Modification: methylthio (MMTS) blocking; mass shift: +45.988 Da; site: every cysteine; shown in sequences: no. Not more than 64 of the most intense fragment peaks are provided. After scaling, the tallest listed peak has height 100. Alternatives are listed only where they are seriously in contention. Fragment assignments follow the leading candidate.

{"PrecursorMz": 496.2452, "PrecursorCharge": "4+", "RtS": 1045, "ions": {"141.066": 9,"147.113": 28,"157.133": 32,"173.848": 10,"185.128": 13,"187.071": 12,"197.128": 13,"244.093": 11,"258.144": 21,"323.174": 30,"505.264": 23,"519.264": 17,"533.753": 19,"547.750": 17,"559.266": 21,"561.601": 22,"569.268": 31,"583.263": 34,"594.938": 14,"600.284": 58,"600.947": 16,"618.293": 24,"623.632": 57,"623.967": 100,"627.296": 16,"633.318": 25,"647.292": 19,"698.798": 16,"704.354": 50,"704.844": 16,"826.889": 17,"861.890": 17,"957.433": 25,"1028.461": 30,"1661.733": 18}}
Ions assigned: y1 at 147.113; a2 at 157.133; b2 at 185.128; y2-18 at 258.144; y4 at 505.264; y9-18(2+) at 533.753; y14(3+) at 561.601; y16(3+) at 623.632; y16(3+) isotope at 623.967; y5 at 633.318; y6 at 704.354
Possible sequences: {"LADELRAEQDHAQTQEK": "90%"}
Modifications: none
Formula: C81H132N26O32
Calculated monoisotopic mass: 1980.9501 Da
Intensity explained: 44%
Bond coverage: 7 of 16
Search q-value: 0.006
Protein match: Myosin heavy chain, muscle-like (LOC103512418, A0A3Q0IZQ4)
Organism: Diaphorina citri
Stretches of unproven order: E4-H11, T14-E16

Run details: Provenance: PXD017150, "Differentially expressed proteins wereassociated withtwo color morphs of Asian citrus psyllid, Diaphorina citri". The biological source of the sample is Diaphorina citri. Digestion enzyme: trypsin. Run on Q Exactive.